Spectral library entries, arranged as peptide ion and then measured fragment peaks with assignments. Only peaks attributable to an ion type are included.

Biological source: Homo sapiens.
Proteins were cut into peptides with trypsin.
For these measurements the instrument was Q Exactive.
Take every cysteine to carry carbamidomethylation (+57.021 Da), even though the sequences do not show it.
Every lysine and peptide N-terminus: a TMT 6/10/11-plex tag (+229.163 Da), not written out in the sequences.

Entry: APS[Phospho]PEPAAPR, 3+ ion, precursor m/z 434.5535
112.086 / 3 <imm R-NH3>;
141.102 / 19 <internal PA-CO>;
158.092 / 10 <y_1-NH3>;
169.097 / 26 <internal PA>;
175.119 / 22 <y_1>;
199.107 / 5 <internal PE-CO>;
227.102 / 4 <internal PE>;
230.170 / 38 <cleaved tag>;
240.133 / 13 <internal PAA>;
255.144 / 60 <y_2-NH3>;
256.152 / 12 <y_5++>;
272.171 / 16 <y_2>;
273.212 / 29 <a_1>;
301.206 / 89 <b_1>;
326.181 / 12 <y_3-NH3>;
343.208 / 15 <y_3>;
398.259 / 3 <b_2>;
414.245 / 47 <y_4>;
467.280 / 76 <b_3-H3PO4>;
494.270 / 7 <y_5-NH3>;
511.298 / 100 <y_5>;
622.329 / 13 <y_6-H2O>;
693.376 / 3 <b_5-H3PO4>
Confidence: 0.99

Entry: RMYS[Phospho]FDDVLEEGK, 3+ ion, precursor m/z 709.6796
120.080 / 12 <imm F>;
136.075 / 9 <imm Y>;
193.639 / 7 <b_1++>;
230.170 / 40 <cleaved tag>;
259.159 / 4 <b_2++>;
340.689 / 4 <b_3++>;
375.201 / 15 <b_4-H3PO4++>;
376.275 / 29 <y_1>;
386.271 / 6 <b_1>;
433.296 / 38 <y_2>;
448.735 / 4 <b_5-H3PO4++>;
500.282 / 6 <b_2-NH3>;
506.248 / 30 <b_6-H3PO4++>;
544.327 / 7 <y_3-H2O>;
562.338 / 33 <y_3>;
563.762 / 100 <b_7-H3PO4++>;
612.750 / 6 <b_7++>;
613.298 / 7 <b_8-H3PO4++>;
663.346 / 6 <b_3-NH3>;
673.370 / 11 <y_4-H2O>;
680.371 / 4 <b_3>;
691.381 / 33 <y_4>;
749.393 / 5 <b_4-H3PO4>;
804.464 / 15 <y_5>;
903.532 / 4 <y_6>;
1011.485 / 7 <b_6-H3PO4>;
1126.515 / 23 <b_7-H3PO4>;
1225.585 / 3 <b_8-H3PO4>
Confidence: 0.99

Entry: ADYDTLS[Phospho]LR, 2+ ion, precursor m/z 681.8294
112.087 / 6 <imm R-NH3>;
136.076 / 11 <imm Y>;
158.092 / 21 <y_1-NH3>;
175.119 / 48 <y_1>;
230.170 / 50 <cleaved tag>;
251.103 / 5 <internal DY-CO>;
273.212 / 16 <a_1>;
279.097 / 5 <internal DY>;
288.202 / 19 <y_2>;
301.207 / 19 <b_1>;
357.224 / 8 <y_3-H3PO4>;
416.234 / 52 <b_2>;
470.310 / 9 <y_4-H3PO4>;
551.304 / 4 <a_3>;
571.356 / 71 <y_5-H3PO4>;
579.296 / 12 <b_3>;
632.839 / 65 <precursor-H3PO4++>;
686.383 / 4 <y_6-H3PO4>;
694.324 / 100 <b_4>;
767.378 / 8 <a_5>;
777.362 / 10 <b_5-H2O>;
795.371 / 26 <b_5>;
849.443 / 30 <y_7-H3PO4>;
908.459 / 6 <b_6>;
964.472 / 10 <y_8-H3PO4>;
977.478 / 8 <b_7-H3PO4>
Confidence: 0.99

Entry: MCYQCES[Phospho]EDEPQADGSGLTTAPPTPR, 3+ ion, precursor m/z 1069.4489
136.075 / 5 <imm Y>;
141.102 / 6 <internal AP-CO>;
169.097 / 7 <internal AP>;
175.119 / 9 <y_1>;
198.123 / 12 <internal PQ-CO>;
226.118 / 31 <internal PQ>;
230.170 / 35 <cleaved tag>;
245.076 / 6 <internal ED>;
255.144 / 10 <y_2-NH3>;
266.149 / 5 <internal APP>;
272.171 / 13 <y_2>;
296.160 / 7 <internal PPT>;
297.155 / 11 <internal PQA>;
361.210 / 11 <b_1>;
412.182 / 15 <internal PQAD>;
493.244 / 6 <a_2>;
521.240 / 20 <b_2>;
550.296 / 17 <y_5-NH3>;
567.324 / 100 <y_5>;
638.361 / 14 <y_6>;
656.309 / 13 <a_3>;
684.301 / 19 <b_3>;
739.407 / 9 <y_7>;
784.367 / 9 <a_4>;
812.362 / 30 <b_4>;
840.457 / 20 <y_8>;
944.402 / 11 <a_5>;
972.394 / 15 <b_5>;
1010.562 / 11 <y_10>;
1101.429 / 10 <b_6>;
1154.611 / 19 <y_12>;
1269.643 / 12 <y_13>;
1299.500 / 7 <b_8-H3PO4>;
1340.681 / 11 <y_14>;
1414.523 / 15 <b_9-H3PO4>;
1543.563 / 19 <b_10-H3PO4>
Confidence: 0.99

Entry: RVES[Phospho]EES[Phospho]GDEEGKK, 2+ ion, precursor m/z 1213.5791
230.170 / 100 <cleaved tag>;
376.276 / 12 <y_1>;
386.271 / 34 <b_1>;
457.345 / 6 <a_2>;
586.390 / 11 <a_3>;
597.355 / 5 <b_3-NH3>;
614.382 / 23 <b_3>;
683.404 / 13 <b_4-H3PO4>;
790.554 / 25 <y_3>;
812.444 / 5 <b_5-H3PO4>;
901.589 / 6 <y_4-H2O>;
919.598 / 14 <y_4>;
941.485 / 6 <b_6-H3PO4>;
942.491 / 7 <b_6-H3PO4 M+1>;
1030.628 / 15 <y_5-H2O>;
1048.638 / 22 <y_5>;
1220.689 / 6 <y_7>
Confidence: 0.99

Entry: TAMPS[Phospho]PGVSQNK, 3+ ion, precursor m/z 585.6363
155.081 / 4 <internal PG>;
198.087 / 3 <internal SQ-H2O>;
216.098 / 4 <internal SQ>;
230.170 / 68 <cleaved tag>;
303.223 / 3 <a_1>;
331.217 / 13 <b_1>;
374.259 / 9 <a_2>;
376.275 / 32 <y_1>;
384.244 / 4 <b_2-H2O>;
402.254 / 59 <b_2>;
473.292 / 7 <y_2-NH3>;
490.318 / 36 <y_2>;
505.299 / 18 <a_3>;
533.295 / 100 <b_3>;
601.351 / 12 <y_3-NH3>;
618.377 / 10 <y_3>;
688.380 / 4 <y_4-NH3>;
699.368 / 14 <b_5-H3PO4>;
705.408 / 33 <y_4>;
853.441 / 10 <b_7-H3PO4>;
861.500 / 4 <y_6>
Confidence: 0.99